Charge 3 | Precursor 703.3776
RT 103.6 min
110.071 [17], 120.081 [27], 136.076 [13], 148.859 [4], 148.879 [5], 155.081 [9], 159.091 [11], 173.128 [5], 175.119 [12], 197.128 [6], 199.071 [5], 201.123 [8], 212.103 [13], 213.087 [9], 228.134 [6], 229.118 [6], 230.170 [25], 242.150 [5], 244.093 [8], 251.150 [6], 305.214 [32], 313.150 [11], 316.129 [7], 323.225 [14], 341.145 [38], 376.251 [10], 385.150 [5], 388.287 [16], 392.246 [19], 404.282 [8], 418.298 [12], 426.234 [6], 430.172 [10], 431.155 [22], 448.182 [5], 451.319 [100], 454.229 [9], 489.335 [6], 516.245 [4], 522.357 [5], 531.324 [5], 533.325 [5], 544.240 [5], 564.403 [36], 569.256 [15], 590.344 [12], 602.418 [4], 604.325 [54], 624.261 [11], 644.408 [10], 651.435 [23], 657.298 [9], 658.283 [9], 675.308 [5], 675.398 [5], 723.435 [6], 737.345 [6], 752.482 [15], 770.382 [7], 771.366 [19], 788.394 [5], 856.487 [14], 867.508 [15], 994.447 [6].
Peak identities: 451.32 (y1) | 341.15 (int(PGGE)) | 564.40 (y2) | 305.21 (intact tag) | 120.08 (imm. F) | 651.44 (y3) | 431.16 (b4-NH3) | 771.37 (b7-NH3) | 867.51 (y5) | 569.26 (int(PGGEID)) | 752.48 (y4) | 212.10 (int(PGG)) | 430.17 (b4-H2O) | 658.28 (b6-NH3) | 657.30 (b6-H2O) | 454.23 (int(PGGEI)) | 244.09 (int(GGE)) | 770.38 (b7-H2O) | 316.13 (b3-NH3) | 788.39 (b7) | 544.24 (b5-NH3) | 448.18 (b4) | 675.31 (b6)
Sequence: QGFDLNIPGGEIDTSLK(tmtpro) - 99%
Elemental formula: C87[13C]7H151N21[15N]2O31
Calculated mass: 2107.1122 Da
Mass error: -0.6 ppm
Intensity explained: 52%
Bond coverage: 8 of 16
Protein match: AHNAK nucleoprotein (Ahnak, E9Q616)
Precursor neutral mass: 2107.111 Da
Order not shown by the fragments: Q1-D4, L5-N6, P8-I12

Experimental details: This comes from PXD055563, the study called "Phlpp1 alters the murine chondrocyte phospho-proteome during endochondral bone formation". Biological source: Mus musculus. Conditions of this sample: material: chondrocytes; extract: total protein (unenriched); fraction: 08. Cleaved with trypsin. Which instrument? Orbitrap Fusion Lumos.